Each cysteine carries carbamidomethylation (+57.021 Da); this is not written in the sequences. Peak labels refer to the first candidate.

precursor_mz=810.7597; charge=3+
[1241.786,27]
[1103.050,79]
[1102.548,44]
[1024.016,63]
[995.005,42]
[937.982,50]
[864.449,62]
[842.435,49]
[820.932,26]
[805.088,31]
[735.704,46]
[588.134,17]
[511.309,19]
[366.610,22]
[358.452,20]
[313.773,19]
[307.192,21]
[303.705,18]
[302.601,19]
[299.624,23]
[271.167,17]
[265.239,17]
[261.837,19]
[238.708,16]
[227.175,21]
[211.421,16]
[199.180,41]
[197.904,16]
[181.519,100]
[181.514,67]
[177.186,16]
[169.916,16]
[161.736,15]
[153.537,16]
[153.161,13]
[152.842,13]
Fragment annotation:
199.180: a2
227.175: b2
805.088: p-NH3^3
820.932: y15^2
842.435: y7
864.449: y16^2
937.982: y17^2
995.005: y18^2
1102.548: y21^2
1103.050: y21^2 isotope
Candidates, best first:
1. LLSAGNFSAGDTVNIKPEQAELR (prob. 90%)
Mods: none | Formula: C105H172N30O36 | Calculated mass: 2429.2551 Da | Intensity explained: 40% | Bonds covered: 6 of 22 | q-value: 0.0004 | Precursor neutral mass: 2429.257 Da

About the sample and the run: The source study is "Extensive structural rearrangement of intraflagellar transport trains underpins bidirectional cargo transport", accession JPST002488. Sample: Chlamydomonas reinhardtii. Experimental condition: strain: CC-4422 (dhc1b-3, mt+); genotype: dhc1b-3 temperature-sensitive dynein-2 heavy chain mutant; material: cilia; treatment: 34 °C for 10 hours, in situ DSSO cross-linking; medium: Tris-acetate-phosphate (TAP); extract: DSSO cross-linked peptides, size exclusion chromatography fraction; fraction: SEC C4. The peptides come from proteins digested with trypsin. Measured on Orbitrap Eclipse.